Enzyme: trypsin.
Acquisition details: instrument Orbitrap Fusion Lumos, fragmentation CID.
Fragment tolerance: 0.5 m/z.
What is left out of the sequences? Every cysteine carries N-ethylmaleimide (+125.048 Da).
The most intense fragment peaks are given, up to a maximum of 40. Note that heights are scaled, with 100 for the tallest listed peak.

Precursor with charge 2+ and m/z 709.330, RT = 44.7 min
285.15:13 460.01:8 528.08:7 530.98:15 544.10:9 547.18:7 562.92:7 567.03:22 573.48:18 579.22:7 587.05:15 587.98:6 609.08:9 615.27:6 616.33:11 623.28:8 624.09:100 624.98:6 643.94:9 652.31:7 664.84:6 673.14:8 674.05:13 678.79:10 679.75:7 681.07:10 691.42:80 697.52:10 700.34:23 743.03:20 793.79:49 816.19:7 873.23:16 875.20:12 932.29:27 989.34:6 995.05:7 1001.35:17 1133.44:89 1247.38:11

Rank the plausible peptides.
AVNPYGDGLACGR
Estimated probability: 0.99

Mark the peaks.
- 624.09: y11^2+
- 1133.44: y10
- 700.34: precursor-H2O^2+
- 567.03: y10^2+
- 873.23: y8
- 530.98: y4
- 285.15: b3
- 674.05: y12^2+
- 1247.38: y11
- 643.94: y5
- 460.01: y3
- 528.08: b5-NH3
- 816.19: y7
- 664.84: y12-H2O^2+
- 615.27: y11-H2O^2+